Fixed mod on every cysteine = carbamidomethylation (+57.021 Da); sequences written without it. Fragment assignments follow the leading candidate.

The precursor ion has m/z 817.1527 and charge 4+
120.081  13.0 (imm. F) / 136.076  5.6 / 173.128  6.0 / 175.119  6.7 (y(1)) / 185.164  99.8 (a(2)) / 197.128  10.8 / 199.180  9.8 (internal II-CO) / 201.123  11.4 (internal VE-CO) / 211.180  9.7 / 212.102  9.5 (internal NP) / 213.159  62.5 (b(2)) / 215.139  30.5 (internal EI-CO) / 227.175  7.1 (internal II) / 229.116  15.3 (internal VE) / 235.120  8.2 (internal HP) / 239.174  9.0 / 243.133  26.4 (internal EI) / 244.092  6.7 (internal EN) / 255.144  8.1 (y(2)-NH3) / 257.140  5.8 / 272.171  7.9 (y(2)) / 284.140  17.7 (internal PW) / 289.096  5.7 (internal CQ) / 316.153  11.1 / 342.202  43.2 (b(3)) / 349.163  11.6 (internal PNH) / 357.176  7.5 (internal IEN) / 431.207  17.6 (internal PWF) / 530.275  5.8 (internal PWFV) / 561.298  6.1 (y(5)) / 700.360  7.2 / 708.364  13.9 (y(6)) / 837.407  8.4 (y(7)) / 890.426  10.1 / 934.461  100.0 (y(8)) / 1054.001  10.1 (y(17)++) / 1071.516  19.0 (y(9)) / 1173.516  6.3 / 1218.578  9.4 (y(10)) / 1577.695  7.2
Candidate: LVEIIENPNHPWFVACQFHPEFTSTPR (confidence 0.90)
Modifications: only the fixed ones
Precursor error: +0.1 ppm
Share of listed intensity explained: 87%
Cleavages seen: 11 of 26
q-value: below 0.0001
From protein: CTP synthase (pyrG, B4EUF6)
Location: 497-523
Protein's organism: Proteus mirabilis
Precursor neutral mass: 3264.582 Da

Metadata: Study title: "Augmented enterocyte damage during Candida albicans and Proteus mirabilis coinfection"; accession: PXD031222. The study's record names Candida albicans and Proteus mirabilis HI4320. Recorded for this sample: strain: HI4320; medium: KBM cell culture medium; treatment: none (unconditioned medium); time: 5 h. Enzyme used for proteolysis: trypsin. Data acquired on Q Exactive HF.